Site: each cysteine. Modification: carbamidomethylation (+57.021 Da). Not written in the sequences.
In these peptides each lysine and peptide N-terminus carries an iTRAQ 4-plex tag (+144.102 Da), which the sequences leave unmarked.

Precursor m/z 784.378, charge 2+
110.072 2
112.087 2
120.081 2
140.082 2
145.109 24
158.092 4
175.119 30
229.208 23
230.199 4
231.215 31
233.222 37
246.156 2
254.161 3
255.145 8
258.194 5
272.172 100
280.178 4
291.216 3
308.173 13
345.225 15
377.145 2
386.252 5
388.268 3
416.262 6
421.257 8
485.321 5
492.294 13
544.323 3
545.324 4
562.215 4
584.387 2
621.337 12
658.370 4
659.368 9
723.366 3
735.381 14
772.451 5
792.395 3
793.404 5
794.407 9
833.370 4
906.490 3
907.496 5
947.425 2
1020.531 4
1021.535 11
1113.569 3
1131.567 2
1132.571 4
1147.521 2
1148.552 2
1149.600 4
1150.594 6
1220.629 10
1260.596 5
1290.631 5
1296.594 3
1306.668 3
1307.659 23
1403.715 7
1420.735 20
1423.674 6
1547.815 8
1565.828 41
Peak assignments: 175.12 -> y1, 272.17 -> y2, 947.43 -> y8, 1260.60 -> y11, 308.17 -> b1, 421.26 -> b2, 492.29 -> b3, 621.34 -> b4, 735.38 -> b5, 1296.59 -> b10, 158.09 -> y1-NH3, 254.16 -> y2-H2O, 255.15 -> y2-NH3, 280.18 -> a1, 562.22 -> internal PSDFD, 112.09 -> imm(R-NH3), 120.08 -> imm(F), 145.11 -> whole tag
Candidate: YLAENPSDFDPR
How sure: 99%
Mods: only the fixed ones; Molecular formula: C67[13C]3H102N17[15N]O23; Calculated monoisotopic mass: 1566.7436 Da; Bond coverage: 7 of 11; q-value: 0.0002; Organism: Neisseria gonorrhoeae; Observed mass: 1566.741 Da

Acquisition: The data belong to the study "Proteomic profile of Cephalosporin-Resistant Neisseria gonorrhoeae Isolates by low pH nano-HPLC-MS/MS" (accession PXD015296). The sample was taken from Neisseria gonorrhoeae. Proteins were digested with trypsin. Instrument | Q Exactive.